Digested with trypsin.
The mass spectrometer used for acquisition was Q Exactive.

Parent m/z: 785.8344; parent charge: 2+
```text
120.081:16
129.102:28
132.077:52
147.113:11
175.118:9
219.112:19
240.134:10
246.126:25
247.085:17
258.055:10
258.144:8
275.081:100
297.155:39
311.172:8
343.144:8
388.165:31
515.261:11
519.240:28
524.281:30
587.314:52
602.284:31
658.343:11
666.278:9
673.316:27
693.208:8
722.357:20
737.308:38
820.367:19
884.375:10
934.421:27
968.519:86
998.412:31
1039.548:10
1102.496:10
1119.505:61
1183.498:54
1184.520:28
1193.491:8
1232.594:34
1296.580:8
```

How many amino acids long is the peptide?
13 amino acid residues.

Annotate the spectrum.
F immonium (120.081); y1-H2O (129.102); y1 (147.113); a2 (247.085); b2-NH3 (258.055); y2-H2O (258.144); b2 (275.081); b3 (388.165); y4 (519.240); y5 (666.278); y6-CH4SO (673.316); y6 (737.308); y7 (884.375); y8-CH4SO (934.421); y8 (998.412); y10-CH4SO (1119.505); y10 (1183.498); y11-CH4SO (1232.594); y11 (1296.580)

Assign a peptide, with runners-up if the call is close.
NC(+57.02)IGQNFAM(+15.99)NEEK
Confidence: 99%
Also possible: n/a

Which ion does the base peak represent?
m/z 275.081 is due to b2, that is, the first 2 residues (NC), charge 1+.